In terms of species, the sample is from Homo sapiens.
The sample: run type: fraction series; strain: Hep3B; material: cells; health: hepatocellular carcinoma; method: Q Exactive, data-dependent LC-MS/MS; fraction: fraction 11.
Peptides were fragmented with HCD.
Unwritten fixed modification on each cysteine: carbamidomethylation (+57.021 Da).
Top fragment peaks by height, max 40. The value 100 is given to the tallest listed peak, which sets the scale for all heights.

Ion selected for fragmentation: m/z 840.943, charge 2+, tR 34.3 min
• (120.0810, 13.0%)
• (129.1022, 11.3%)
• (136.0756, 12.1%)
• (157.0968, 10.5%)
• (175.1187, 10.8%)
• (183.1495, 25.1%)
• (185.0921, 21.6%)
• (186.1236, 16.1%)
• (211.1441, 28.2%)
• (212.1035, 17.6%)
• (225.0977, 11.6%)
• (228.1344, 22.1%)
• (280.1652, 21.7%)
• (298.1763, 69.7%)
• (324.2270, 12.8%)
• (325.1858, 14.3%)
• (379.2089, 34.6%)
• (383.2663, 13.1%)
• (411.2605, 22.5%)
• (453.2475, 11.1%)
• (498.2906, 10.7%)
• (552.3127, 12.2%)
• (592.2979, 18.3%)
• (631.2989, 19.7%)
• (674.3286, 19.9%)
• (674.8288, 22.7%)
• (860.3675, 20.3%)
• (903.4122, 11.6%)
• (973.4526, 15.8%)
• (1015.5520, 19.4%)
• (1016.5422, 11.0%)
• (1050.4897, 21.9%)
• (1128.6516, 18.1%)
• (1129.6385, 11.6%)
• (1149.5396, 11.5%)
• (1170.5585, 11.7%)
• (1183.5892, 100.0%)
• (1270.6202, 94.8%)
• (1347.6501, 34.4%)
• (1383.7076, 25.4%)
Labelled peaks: 1183.5892 is y10 | 1270.6202 is y11 | 298.1763 is b3 | 211.1441 is internal PL | 1383.7076 is y12 | 183.1495 is internal PL-CO | 411.2605 is b4 | 228.1344 is internal LN | 280.1652 is b3-H2O | 185.0921 is b2 | 860.3675 is y7 | 631.2989 is y5 | 592.2979 is y10++ | 973.4526 is y8 | 383.2663 is a4 | 324.2270 is internal PLI | 175.1187 is y1 | 498.2906 is b5 | 157.0968 is a2
Candidate peptides:
1. SPLISPLLNDQACPR | firm, 99%
Mods: only the fixed ones; Theoretical neutral mass: 1679.8665 Da; Matched intensity: 62%; Protein match: FERM, ARHGEF and pleckstrin domain-containing protein 1 (FARP1, Q9Y4F1); Residues: 510-524; Organism: Homo sapiens